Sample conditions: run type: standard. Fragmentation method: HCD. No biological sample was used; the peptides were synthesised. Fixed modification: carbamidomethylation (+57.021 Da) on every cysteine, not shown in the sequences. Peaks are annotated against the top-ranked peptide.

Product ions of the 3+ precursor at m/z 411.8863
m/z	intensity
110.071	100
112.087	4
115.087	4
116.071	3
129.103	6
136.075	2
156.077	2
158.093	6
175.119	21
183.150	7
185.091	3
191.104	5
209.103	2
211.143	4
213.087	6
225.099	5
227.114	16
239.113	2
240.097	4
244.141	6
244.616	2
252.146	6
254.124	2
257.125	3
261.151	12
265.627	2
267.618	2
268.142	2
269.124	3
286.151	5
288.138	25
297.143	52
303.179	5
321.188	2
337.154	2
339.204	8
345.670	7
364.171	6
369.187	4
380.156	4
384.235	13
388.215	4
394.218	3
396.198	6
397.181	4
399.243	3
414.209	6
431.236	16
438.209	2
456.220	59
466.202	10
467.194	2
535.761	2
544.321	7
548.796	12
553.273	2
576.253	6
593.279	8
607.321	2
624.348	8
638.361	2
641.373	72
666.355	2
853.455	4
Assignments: y1 +R 175.119; y2 +Q 303.179; y3 +Q 431.236; y4 +L 544.321; y5 +P 641.373; y5²⁺ 321.188; y7 +PD 853.455; y9²⁺ +SR 548.796; b2 +HS 225.099; b3²⁺ +R 191.104; b5 +PD 593.279; b5²⁺ 297.143; b6²⁺ +P 345.670; y1-NH3 158.093; y2-NH3 286.151; y3-NH3 414.209; y5-NH3 624.348; b3-NH3 364.171; b5-NH3 576.253; b5-H2O²⁺ 288.138; b6-NH3²⁺ 337.154; internal PL-CO 183.150; internal PD-CO 185.091; internal PL 211.143; internal PD 213.087; internal SR 244.141; internal QQ 257.125; internal PLQ 339.204; internal RPD 369.187; internal SRPD 456.220; immonium H 110.071; immonium R-NH3 112.087
Call: HSRPDPLQQR - 99%
Mods: none
Chemical formula: C51H84N20O16
Calculated mass: 1232.6374 Da
Share of listed intensity explained: 78%
Bond coverage: 8 of 9
Observed mass: 1232.637 Da